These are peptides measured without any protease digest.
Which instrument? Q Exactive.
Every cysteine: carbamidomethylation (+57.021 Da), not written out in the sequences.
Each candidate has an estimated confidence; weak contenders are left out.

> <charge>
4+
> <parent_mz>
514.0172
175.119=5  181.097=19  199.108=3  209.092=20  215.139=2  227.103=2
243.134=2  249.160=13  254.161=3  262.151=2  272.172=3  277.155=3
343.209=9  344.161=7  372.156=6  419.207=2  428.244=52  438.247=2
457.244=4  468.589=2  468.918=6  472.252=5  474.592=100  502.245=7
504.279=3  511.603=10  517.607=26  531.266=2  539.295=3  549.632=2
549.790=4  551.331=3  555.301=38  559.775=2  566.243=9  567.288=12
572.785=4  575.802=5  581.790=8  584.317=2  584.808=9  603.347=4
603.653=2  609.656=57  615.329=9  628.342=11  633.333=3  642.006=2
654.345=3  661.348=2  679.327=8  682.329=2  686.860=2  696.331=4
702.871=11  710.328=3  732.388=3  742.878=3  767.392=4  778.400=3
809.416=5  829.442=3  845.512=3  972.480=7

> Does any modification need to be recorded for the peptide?
No.

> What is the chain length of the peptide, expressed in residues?
18 residues long.

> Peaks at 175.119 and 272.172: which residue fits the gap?
Observed difference: 97.053. Matching residue: proline (P). Residue mass: 97.053.

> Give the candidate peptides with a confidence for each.
EPYLEPRSPEARGVEAPR - high

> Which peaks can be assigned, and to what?
mz,ion
175.119,y1
272.172,y2
343.209,y3
472.252,y4
628.342,y6
262.151,y7+++
428.244,y8++
584.808,y11++
474.592,y13+++
517.607,y14+++
555.301,y15+++
609.656,y16+++
642.006,y17+++
227.103,b2
972.480,b8
254.161,y2-H2O
277.155,y5-H2O++
575.802,y11-H2O++
654.345,y12-NH3++
702.871,y13-NH3++
767.392,y14-NH3++
209.092,b2-H2O
372.156,b3-H2O
199.108,a2
215.139,internal LE-CO
243.134,internal LE
438.247,internal PRSP
567.288,internal PRSPE

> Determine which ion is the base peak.
The peak at m/z 474.592 is y13+++: the last 13 residues (PRSPEARGVEAPR), charge 3+.